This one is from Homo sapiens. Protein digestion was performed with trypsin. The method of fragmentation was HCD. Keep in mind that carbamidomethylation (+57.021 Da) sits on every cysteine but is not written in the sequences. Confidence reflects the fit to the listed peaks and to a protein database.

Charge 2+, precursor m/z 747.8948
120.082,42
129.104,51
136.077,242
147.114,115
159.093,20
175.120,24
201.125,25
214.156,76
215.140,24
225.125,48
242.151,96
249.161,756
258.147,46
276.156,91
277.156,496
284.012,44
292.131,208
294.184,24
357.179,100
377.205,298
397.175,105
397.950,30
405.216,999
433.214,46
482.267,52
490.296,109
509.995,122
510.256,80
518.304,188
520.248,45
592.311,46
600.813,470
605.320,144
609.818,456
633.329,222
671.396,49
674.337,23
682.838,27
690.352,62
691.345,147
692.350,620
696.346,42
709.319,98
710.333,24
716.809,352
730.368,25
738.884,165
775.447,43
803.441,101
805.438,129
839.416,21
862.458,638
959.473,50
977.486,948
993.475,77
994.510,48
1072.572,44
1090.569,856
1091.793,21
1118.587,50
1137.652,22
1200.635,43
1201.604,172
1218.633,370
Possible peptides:
  LYQLDGLSDITEK - 99%
Chemical formula: C66H107N15O24 | Calculated mass: 1493.7613 Da | Precursor mass error: +9.2 ppm | Share of listed intensity explained: 85% | Bond coverage: 12 of 12
Identified fragments: 129.104 [y1-H2O], 136.077 [imm. Y], 147.114 [y1], 201.125 [LS internal], 214.156 [QL-CO internal], 215.140 [IT internal], 242.151 [QL internal], 249.161 [a2], 258.147 [y2-H2O], 276.156 [y2], 277.156 [b2], 292.131 [YQ internal], 357.179 [QLD internal], 377.205 [y3], 405.216 [b3], 490.296 [y4], 518.304 [b4], 520.248 [YQLD internal], 600.813 [y11-H2O²⁺], 605.320 [y5], 609.818 [y11²⁺], 633.329 [b5], 674.337 [y6-H2O], 682.838 [y12-NH3²⁺], 690.352 [b6], 691.345 [y12²⁺], 692.350 [y6], 738.884 [precursor-H2O²⁺], 775.447 [a7], 803.441 [b7], 805.438 [y7], 862.458 [y8], 959.473 [y9-H2O], 977.486 [y9], 1072.572 [y10-H2O], 1090.569 [y10], 1118.587 [b10], 1218.633 [y11]